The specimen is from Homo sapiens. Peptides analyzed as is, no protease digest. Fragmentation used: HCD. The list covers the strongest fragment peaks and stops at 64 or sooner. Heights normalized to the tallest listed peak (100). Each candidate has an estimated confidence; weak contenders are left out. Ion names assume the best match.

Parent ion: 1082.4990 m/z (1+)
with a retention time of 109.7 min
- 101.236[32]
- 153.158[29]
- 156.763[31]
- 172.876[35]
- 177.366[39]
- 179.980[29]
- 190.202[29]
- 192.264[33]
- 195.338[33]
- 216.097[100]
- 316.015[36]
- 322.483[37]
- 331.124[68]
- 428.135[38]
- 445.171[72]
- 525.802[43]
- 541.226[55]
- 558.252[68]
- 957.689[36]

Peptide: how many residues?
Its length is 9 residues.

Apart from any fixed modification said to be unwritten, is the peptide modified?
No.

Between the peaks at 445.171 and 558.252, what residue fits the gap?
The match is leucine or isoleucine (L/I): gap 113.081, residue mass 113.084.

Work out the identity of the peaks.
{"b2": 216.097, "b3": 331.124, "b4-NH3": 428.135, "b4": 445.171, "b5-NH3": 541.226, "b5": 558.252}

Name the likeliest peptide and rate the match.
NTDNLLTEY, secure, 98%